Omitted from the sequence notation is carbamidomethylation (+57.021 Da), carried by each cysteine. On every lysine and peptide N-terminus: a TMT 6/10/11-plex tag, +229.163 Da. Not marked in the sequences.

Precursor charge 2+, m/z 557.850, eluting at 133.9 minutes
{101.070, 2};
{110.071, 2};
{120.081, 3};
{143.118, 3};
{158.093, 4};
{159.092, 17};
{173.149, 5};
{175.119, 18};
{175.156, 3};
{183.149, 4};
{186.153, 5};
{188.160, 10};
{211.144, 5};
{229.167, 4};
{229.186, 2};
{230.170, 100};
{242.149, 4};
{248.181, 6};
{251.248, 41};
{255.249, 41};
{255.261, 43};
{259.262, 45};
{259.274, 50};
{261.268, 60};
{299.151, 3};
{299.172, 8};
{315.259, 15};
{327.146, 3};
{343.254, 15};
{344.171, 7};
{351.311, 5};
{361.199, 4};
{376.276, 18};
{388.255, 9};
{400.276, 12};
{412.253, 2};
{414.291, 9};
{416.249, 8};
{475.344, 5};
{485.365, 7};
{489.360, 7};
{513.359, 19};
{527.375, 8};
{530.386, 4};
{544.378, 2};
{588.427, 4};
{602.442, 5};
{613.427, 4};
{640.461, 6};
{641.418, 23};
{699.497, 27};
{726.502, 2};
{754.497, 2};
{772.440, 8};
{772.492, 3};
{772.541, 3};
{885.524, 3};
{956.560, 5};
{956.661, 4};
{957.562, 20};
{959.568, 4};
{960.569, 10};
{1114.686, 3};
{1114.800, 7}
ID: LGIQIWR
Conf.: secure, 98%
Next best: none
Measured neutral mass: 1113.685 Da; Order not fixed by the main ion series: none
Fragment assignments:
230.170	intact tag
641.418	b4
513.359	b3
175.119	y1
159.092	immonium W
315.259	a1
343.254	b1
400.276	b2
772.440	y6
344.171	y2-NH3
485.365	a3
361.199	y2
613.427	a4
158.093	y1-NH3
1114.686	parent
754.497	b5
101.070	immonium Q
726.502	a5

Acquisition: This sample is of Mytilus galloprovincialis origin. The sample: material: oocytes; multiplexed conditions: seawater control, DMSO 1.5 M, ethylene glycol 1.5 M, each cryoprotectant with flash freezing or monitored slow freezing; fraction: 8. The enzyme used for digestion was trypsin. Run on LTQ Orbitrap Elite.